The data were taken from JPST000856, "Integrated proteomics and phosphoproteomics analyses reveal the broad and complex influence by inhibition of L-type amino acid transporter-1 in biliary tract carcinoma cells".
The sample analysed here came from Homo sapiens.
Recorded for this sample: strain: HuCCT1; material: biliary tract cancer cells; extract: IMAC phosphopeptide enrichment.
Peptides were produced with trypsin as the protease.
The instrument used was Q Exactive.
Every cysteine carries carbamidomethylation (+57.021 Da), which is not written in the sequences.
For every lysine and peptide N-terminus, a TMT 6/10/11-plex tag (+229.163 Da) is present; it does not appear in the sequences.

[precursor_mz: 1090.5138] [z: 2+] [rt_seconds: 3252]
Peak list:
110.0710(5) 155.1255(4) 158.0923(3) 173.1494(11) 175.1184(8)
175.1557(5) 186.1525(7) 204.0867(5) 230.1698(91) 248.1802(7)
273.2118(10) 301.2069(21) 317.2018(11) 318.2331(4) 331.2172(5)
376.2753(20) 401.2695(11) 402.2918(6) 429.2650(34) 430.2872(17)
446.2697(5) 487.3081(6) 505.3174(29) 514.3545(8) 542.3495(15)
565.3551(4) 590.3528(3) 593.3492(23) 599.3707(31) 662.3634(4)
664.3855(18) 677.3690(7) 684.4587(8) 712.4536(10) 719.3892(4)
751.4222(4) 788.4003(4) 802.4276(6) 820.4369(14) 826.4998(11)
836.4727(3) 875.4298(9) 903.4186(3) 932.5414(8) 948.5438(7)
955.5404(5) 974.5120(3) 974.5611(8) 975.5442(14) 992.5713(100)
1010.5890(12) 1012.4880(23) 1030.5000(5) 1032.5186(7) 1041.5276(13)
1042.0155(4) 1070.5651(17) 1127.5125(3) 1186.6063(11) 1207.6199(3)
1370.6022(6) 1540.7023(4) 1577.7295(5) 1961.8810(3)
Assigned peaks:
376.2753	y1 +K
505.3174	y2 +E
677.3690	y4 +GD
301.2069	b1 +A
429.2650	b2 +Q
542.3495	b3 +L
599.3707	b4 +G
712.4536	b5 +I
826.4998	b6 +N
955.5404	b7 +E
1070.5651	b8 +D
1207.6199	b9 +H
487.3081	y2-H2O
788.4003	y5-H2O
875.4298	y6-H3PO4
1012.4880	y7-H3PO4
1127.5125	y8-H3PO4
1370.6022	y10-H3PO4
1540.7023	y12-H3PO4
1577.7295	b13-H3PO4
273.2118	a1
401.2695	a2
514.3545	a3
684.4587	a5
1041.5276	parent-H3PO4²⁺
110.0710	immonium H
230.1698	tag ion
Possible sequences:
#1 AQLGINEDHS[+79.9663]EGDEK [0.99]
Intensity explained: 53%; Backbone bonds with an ion: 12 of 14; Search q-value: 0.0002; Observed mass: 2179.013 Da; Residues the ladder does not order: S10-E11, G12-D13